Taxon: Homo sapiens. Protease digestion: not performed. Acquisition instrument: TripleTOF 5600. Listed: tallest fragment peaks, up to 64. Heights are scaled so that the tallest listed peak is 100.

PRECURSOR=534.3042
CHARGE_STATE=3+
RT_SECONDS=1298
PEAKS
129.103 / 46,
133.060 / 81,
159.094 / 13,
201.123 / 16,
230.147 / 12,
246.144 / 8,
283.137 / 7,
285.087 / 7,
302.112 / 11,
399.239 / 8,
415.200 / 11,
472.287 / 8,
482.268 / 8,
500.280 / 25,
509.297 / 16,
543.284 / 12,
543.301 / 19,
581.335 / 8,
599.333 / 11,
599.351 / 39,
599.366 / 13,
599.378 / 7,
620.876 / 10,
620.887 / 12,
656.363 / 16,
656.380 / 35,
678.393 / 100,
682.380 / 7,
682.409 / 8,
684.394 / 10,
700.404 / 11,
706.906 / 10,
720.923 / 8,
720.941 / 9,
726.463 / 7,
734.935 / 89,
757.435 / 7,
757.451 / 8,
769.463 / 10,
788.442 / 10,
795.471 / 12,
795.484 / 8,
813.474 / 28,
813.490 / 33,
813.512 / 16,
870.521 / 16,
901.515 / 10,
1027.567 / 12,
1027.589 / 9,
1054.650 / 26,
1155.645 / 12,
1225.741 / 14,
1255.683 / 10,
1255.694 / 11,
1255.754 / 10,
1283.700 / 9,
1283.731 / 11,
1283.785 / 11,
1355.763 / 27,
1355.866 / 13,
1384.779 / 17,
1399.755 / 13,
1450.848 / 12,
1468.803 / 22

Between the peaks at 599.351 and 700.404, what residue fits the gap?
The spacing of 101.053 matches threonine (T), whose residue mass is 101.048.

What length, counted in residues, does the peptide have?
15 residues.

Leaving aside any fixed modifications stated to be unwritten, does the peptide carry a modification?
The answer is no.

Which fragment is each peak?
- 133.06: y2+
- 246.14: y3+
- 788.44: y7+
- 901.52: y8+
- 201.12: b2+
- 500.28: b5+
- 599.35: b6+
- 700.40: b7+
- 813.49: b8+
- 1054.65: b10+
- 620.88: b11++
- 1355.76: b12+
- 678.39: b12++
- 1468.80: b13+
- 734.94: b13++
- 599.33: y11-H2O++
- 1255.68: y12-NH3+
- 482.27: b5-H2O+
- 581.34: b6-H2O+
- 682.38: b7-H2O+
- 795.47: b8-H2O+
- 1450.85: b13-H2O+
- 472.29: a5+
- 230.15: TK internal
- 302.11: WD internal
- 399.24: KGNV internal
- 415.20: IWD internal
- 543.28: KIWD internal
- 159.09: imm W

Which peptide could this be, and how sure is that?
VTKGNVTIKIWDIGG
ID confidence: near certain

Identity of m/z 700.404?
It is b7+ at m/z 700.404: the first 7 residues (VTKGNVT), charge 1+.